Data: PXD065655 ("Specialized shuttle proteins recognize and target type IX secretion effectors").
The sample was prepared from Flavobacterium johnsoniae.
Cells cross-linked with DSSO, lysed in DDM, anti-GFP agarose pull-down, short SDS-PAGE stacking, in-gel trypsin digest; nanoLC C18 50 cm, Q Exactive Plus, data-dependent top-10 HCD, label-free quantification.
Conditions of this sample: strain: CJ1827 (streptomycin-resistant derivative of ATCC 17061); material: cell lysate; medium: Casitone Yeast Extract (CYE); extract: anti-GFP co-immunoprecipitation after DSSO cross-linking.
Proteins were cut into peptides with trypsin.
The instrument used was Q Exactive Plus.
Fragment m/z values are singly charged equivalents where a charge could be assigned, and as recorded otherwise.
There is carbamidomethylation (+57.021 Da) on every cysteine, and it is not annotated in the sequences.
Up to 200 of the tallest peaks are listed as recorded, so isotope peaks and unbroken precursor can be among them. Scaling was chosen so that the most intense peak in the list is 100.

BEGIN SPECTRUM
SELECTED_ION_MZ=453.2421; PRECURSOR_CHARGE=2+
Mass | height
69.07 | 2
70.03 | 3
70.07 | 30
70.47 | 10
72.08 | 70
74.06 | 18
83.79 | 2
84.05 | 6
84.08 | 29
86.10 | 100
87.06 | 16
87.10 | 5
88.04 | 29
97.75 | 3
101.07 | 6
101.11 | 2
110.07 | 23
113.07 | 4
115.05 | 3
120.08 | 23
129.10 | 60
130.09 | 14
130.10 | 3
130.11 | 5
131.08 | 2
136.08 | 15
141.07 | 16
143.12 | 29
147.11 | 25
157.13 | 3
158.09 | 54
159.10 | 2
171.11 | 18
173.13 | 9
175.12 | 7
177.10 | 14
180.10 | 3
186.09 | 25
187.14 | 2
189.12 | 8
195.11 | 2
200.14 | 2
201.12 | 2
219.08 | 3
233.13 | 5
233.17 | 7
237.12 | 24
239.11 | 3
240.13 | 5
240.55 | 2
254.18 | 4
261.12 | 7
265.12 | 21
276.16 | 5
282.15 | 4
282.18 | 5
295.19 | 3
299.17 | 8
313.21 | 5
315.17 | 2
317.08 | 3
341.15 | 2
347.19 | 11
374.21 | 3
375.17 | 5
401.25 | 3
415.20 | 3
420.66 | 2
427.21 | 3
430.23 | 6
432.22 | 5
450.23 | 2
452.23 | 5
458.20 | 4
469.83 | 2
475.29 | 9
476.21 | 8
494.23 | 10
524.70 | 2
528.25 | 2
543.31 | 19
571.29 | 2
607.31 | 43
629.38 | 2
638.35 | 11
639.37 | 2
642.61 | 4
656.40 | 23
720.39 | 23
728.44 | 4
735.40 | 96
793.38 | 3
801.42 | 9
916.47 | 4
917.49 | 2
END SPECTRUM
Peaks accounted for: [(147.11, "y1 +K"), (276.16, "y2 +E"), (347.19, "y3 +A"), (494.23, "y4 +M[+15.9949]"), (607.31, "y5 +L"), (720.39, "y6 +L"), (186.09, "b2 +NA"), (299.17, "b3 +L"), (129.10, "y1-18"), (130.09, "y1-17"), (430.23, "y4-64"), (476.21, "y4-18"), (543.31, "y5-64"), (656.40, "y6-64"), (282.15, "b3-17"), (87.06, "a1"), (158.09, "a2"), (374.21, "int LLM[+15.9949]"), (84.05, "E-18 immonium"), (84.08, "K-17 immonium"), (86.10, "L/I immonium"), (101.11, "K immonium"), (87.10, "L/I immonium 13C"), (130.11, "y1-18 13C"), (159.10, "a2 13C")]
Peptide matches:
* NALLM[+15.9949]AEK 99%
Chemical formula: C38H68N10O13S; Calculated monoisotopic mass: 904.4688 Da; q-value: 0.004; Protein match: Subtilase family protein (SAMN05444388_101751, A0A1M5H8U8); Organism: Flavobacterium johnsoniae; Measured neutral mass: 904.470 Da